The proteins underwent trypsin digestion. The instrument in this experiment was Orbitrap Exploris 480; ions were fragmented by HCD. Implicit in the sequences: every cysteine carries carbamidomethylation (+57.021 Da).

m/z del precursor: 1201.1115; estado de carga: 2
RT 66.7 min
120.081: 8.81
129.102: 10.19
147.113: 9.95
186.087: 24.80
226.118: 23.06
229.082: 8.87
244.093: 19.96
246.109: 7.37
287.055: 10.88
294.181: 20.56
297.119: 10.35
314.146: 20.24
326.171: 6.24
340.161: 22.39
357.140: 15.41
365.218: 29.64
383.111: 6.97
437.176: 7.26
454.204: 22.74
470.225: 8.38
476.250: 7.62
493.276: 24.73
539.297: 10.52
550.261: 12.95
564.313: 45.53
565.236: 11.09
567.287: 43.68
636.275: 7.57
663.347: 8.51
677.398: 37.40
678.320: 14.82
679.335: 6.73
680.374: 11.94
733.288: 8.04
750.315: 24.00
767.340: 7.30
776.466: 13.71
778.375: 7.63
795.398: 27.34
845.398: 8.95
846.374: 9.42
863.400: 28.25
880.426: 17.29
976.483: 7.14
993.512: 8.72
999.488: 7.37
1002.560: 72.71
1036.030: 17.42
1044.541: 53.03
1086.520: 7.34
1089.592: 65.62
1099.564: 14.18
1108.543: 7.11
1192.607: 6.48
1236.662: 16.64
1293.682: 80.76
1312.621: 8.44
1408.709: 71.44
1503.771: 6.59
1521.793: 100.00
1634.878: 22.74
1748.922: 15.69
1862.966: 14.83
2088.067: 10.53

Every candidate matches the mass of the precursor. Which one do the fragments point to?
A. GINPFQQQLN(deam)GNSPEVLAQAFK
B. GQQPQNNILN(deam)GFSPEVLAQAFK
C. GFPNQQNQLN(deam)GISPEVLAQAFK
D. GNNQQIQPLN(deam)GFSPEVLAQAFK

Option B. A count of matched b and y ions gives 10 for A, 25 for B, 11 for C and 17 for D.

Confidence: high
Peak assignments:
y14	1521.793
y12	1293.682
y9	1002.560
y13	1408.709
y10	1089.592
y19²⁺	1044.541
y5	564.313
PQNNI internal	567.287
y6	677.398
y3	365.218
b8-NH3	863.400
b2	186.087
y4	493.276
b7-NH3	750.315
QP internal	226.118
PQNN internal	454.204
y15	1634.878
PQN internal	340.161
y2	294.181
b3	314.146
y19-NH3²⁺	1036.030
b8	880.426
y11	1236.662
y16	1748.922
y17	1862.966
y20-H2O²⁺	1099.564
y7	776.466
PQNNIL internal	680.374
y19	2088.067
b3-NH3	297.119
y1-H2O	129.102
y1	147.113
imm. F	120.081
b9	993.512
b12	1312.621
y4-NH3	476.250
b6-NH3	636.275
b7	767.340
b9-NH3	976.483
b10	1108.543
y14-H2O	1503.771
precursor-NH3²⁺	1192.607
PEV internal	326.171